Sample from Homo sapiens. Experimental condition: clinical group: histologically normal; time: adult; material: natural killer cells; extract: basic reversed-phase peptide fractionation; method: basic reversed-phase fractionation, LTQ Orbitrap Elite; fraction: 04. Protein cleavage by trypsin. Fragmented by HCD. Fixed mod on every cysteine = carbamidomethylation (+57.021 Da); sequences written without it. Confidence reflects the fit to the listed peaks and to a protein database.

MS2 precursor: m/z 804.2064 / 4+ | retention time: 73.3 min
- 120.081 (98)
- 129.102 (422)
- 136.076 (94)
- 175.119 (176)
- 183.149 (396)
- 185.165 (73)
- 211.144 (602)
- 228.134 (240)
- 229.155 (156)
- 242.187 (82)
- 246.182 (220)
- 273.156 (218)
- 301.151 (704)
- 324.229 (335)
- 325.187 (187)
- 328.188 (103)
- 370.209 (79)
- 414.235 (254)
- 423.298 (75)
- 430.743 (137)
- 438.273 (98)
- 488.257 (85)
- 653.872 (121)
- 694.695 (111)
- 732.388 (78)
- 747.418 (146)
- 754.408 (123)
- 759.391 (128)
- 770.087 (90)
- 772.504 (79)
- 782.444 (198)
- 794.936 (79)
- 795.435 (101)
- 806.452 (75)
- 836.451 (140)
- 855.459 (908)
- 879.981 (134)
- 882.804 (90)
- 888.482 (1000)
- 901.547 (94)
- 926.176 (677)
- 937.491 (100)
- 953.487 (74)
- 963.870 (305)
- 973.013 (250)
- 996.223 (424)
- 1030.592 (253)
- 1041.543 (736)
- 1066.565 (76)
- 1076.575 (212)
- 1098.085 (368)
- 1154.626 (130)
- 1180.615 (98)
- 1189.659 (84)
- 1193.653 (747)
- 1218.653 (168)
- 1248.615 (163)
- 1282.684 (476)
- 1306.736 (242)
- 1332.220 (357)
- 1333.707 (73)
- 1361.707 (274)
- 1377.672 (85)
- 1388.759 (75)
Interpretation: (carb)-ALPLIVGAQLIHADKLGEKVEDSTMPIRR, firm
Mods: carbamylation on the N-terminus | Elemental formula: C141H241N41O42S | Theoretical neutral mass: 3212.7704 Da | Matched intensity: 64% | Bond coverage: 17 of 28 | Species: Homo sapiens | Order not fixed by the main ion series: A1-L2, K15-L16, G17-E21, S23-R28
Peaks accounted for: 175.119 -> y1 +R, 430.743 -> y7^2+, 488.257 -> y8^2+ +D, 759.391 -> y13^2+, 879.981 -> y15^2+ +KL, 937.491 -> y16^2+ +D, 973.013 -> y17^2+ +A, 1041.543 -> y18^2+ +H, 694.695 -> y18^3+, 1098.085 -> y19^2+ +I, 732.388 -> y19^3+, 1154.626 -> y20^2+ +L, 770.087 -> y20^3+, 1218.653 -> y21^2+ +Q, 836.451 -> y22^3+ +A, 1282.684 -> y23^2+ +G, 855.459 -> y23^3+, 1332.220 -> y24^2+ +V, 888.482 -> y24^3+, 1388.759 -> y25^2+ +I, 926.176 -> y25^3+, 963.870 -> y26^3+ +L, 996.223 -> y27^3+ +P, 747.418 -> y27^4+, 228.134 -> b2 +(carb)-AL, 325.187 -> b3 +P, 438.273 -> b4 +L, 328.188 -> y5-NH3^2+, 183.149 -> internal-LP-CO, 211.144 -> internal-LP, 242.187 -> internal-KL, 324.229 -> internal-LPL, 370.209 -> internal-GAQL, 414.235 -> internal-DKLG, 423.298 -> internal-PLIV